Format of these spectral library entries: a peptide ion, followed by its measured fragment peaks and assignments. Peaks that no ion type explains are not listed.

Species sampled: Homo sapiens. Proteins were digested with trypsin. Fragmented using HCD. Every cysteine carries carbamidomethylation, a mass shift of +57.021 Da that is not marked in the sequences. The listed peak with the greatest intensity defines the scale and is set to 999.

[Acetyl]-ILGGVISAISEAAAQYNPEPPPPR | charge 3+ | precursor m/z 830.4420
241.190 376 a2
269.186 169 b2
282.168 720 y5²⁺
369.224 206 y3
383.228 391 b4
454.300 154 a5
466.275 272 y4
482.297 503 b5
563.328 999 y5
595.381 261 b6
735.440 328 b8-H2O
789.421 864 y7
866.543 293 b9
903.468 513 y8
1066.520 571 y9
1194.569 240 y10
1336.656 209 y12
1623.755 188 y15
Confidence: 0.99

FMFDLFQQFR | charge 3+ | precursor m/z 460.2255
120.081 999 F immonium
158.093 35 y1-NH3
175.119 160 y1
251.122 214 a2
261.161 27 internal LF
263.102 36 internal FD
279.118 131 b2
305.163 28 y2-NH3
322.187 108 y2
376.187 227 internal FDL
394.145 115 internal MFD
432.237 27 y3-H2O
450.247 369 y3
507.225 46 internal MFDL
523.256 46 internal FDLF
541.212 140 b4
561.280 374 y4-NH3
578.305 511 y4
725.372 102 y5
Confidence: 0.99